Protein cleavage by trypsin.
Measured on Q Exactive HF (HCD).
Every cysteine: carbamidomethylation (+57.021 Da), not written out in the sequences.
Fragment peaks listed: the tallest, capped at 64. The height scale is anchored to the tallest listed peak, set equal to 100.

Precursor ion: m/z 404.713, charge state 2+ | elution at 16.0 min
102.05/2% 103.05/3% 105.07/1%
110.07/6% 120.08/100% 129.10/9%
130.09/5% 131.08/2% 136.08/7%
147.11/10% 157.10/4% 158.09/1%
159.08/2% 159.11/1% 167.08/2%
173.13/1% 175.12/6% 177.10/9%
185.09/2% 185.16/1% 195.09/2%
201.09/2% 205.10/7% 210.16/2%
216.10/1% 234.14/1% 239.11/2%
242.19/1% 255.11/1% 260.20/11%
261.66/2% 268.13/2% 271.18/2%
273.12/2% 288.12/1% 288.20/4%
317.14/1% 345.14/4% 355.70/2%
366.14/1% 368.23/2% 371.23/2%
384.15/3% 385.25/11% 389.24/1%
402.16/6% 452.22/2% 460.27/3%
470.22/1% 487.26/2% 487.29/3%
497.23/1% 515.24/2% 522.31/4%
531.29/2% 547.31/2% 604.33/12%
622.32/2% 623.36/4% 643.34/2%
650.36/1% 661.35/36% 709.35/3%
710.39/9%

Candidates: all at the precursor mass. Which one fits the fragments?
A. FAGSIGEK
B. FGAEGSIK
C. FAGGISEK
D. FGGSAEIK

Option D, FGGSAEIK. The matched b and y ions number 2 for A, 5 for B, 2 for C and 8 for D.

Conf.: 99%
Peak annotations:
102.05: E immonium
120.08: F immonium
129.10: y1-H2O
130.09: y1-NH3
131.08: int. SA-CO
147.11: y1
159.08: int. SA
177.10: a2
201.09: int. AE
205.10: b2
216.10: int. GSA
242.19: y2-H2O
260.20: y2
273.12: int. GGSA
288.12: int. SAE
345.14: int. GSAE
371.23: y3-H2O
389.24: y3
460.27: y4
547.31: y5
604.33: y6
643.34: y7-H2O
661.35: y7